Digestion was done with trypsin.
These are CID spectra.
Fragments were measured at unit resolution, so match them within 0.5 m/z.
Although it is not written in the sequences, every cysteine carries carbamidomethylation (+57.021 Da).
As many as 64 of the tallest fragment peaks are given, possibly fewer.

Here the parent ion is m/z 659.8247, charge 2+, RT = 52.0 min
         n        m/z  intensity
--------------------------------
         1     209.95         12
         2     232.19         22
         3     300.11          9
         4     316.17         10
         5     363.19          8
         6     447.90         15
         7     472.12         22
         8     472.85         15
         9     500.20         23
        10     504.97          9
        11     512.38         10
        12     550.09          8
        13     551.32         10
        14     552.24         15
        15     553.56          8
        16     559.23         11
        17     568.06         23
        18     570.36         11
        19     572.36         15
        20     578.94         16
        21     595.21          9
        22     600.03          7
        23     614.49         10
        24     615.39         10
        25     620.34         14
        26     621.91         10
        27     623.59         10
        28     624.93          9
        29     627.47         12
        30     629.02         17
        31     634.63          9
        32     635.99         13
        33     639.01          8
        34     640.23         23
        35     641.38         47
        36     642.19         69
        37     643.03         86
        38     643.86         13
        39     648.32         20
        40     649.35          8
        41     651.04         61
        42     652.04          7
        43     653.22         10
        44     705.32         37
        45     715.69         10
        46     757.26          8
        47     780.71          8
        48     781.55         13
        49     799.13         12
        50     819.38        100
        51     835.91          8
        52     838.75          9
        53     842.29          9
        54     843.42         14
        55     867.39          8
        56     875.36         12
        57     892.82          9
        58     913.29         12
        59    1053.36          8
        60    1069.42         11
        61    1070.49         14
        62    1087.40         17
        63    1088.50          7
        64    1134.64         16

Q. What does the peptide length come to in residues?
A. It contains 13 residues.

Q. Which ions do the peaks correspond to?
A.
232.19,y2
300.11,b3
363.19,y3
500.20,b5
568.06,y11 2+
648.32,y6
649.35,y6 iso1
651.04,precursor-H2O 2+
705.32,y7
819.38,y8
843.42,b9
1069.42,b11-H2O
1070.49,b11-NH3
1087.40,b11
1088.50,b11 iso1
1134.64,y11

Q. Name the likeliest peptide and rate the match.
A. ALDSLNGGDLMGR
ID confidence: 0.99
Could also be: none close

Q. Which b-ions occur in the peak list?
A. b3, b5, b9 and b11.

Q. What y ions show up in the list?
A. y2, y3, y6, y7, y8 and y11.

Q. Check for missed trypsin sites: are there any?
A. None present.